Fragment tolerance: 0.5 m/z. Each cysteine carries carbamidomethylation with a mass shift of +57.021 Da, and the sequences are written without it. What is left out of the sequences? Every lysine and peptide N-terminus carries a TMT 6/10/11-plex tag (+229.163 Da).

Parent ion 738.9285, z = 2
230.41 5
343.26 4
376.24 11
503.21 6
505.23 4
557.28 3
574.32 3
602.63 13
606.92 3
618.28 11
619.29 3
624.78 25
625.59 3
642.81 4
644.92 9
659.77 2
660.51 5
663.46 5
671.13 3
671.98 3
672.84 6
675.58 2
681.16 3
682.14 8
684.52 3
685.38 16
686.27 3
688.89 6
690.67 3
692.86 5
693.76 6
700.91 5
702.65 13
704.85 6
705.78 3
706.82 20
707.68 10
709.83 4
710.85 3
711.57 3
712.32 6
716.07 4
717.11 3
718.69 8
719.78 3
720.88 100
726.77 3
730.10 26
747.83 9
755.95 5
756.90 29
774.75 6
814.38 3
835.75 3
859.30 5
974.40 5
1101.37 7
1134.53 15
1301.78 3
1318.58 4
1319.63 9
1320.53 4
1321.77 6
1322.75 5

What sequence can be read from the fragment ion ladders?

Precursor m/z 738.9285, charge 2+, neutral mass 1475.842 Da.

Series: y; read from: C-terminus; start: water plus a proton (19.018):
y1 376.24: +357.22 = K(+229.16)
y2 505.23: +128.99 = E
y3 618.28: +113.05 = L/I
y 974.40: +356.12 = an open gap
y 1134.53: +160.13 = C(+57.02)
From the last y ion to the intact peptide (MH+): 342.32 = L/I with the terminal +229.16

b series (read from the N-terminus; start 1.007, a proton):
b1 343.26: +342.25 = L/I with the terminal +229.16
b2 503.21: +159.95 = C(+57.02)
b 859.30: +356.09 = an open gap
b 1101.37: +242.07 = a gap that could be E + L/I, or N + Q
MH+ - H2O - last b ion: 357.47 = K(+229.16)

So far the sequence reads LC[356.09 Da]LEK, with masses in place of the unread parts. Leu and Ile weigh the same, so both are written L.

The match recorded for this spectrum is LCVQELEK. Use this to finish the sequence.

VQE accounts for the 356.09 gap (calc. 356.170).
Calculated mass 1475.842 Da; observed 1475.842 Da.

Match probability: 99%
Peaks accounted for:
- b1, 343.26
- y1, 376.24
- b2, 503.21
- y2, 505.23
- a3, 574.32
- y3, 618.28
- y3 iso1, 619.29
- b4-18, 712.32
- precursor-18^2, 730.10
- b5, 859.30
- y6, 974.40
- b7, 1101.37
- y7, 1134.53